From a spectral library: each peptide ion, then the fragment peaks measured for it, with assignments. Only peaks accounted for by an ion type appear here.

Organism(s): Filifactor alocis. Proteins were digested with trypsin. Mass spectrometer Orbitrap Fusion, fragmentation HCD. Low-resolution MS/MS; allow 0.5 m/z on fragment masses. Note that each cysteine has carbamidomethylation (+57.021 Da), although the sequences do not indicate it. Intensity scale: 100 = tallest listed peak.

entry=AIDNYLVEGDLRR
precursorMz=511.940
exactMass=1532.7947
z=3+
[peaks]
156.98 (50) "a2 or y1-H2O"
175.10 (9) "y1"
185.06 (12) "b2"
308.82 (4) "y5(2+)"
373.16 (4) "y6(2+)"
395.22 (7) "b7(2+)"
422.61 (6) "y7(2+)"
444.23 (10) "y3"
479.42 (9) "y8(2+) or b9-H2O(2+)"
506.18 (5) "p-H2O(3+)"
560.90 (10) "y9(2+)"
616.36 (5) "y5"
617.88 (30) "y10(2+)"
666.56 (13) "y11-H2O(2+)"
675.42 (100) "y11(2+)"
END
How sure: high

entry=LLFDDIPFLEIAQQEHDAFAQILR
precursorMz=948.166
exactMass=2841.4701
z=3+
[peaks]
199.11 (13) "a2"
227.10 (10) "b2"
586.21 (4) "b5-H2O"
600.36 (4) "y5"
604.33 (9) "b5"
689.39 (3) "a6"
709.45 (3) "y18(3+)"
717.44 (3) "b6"
818.41 (3) "y7"
820.38 (4) "y14(2+)"
884.98 (4) "y15(2+)"
933.49 (5) "y8"
1015.24 (3) "y17(2+)"
1063.74 (100) "y18(2+)"
1070.47 (4) "y9"
1071.45 (3) "y9+i"
1120.17 (8) "y19(2+)"
1177.74 (5) "y20(2+)"
1199.50 (3) "y10"
1235.23 (9) "y21(2+)"
1308.81 (12) "y22(2+)"
1327.56 (3) "y11"
1455.69 (3) "y12"
1456.59 (3) "y12+i"
1526.60 (5) "y13"
1527.62 (4) "y13+i"
END
How sure: high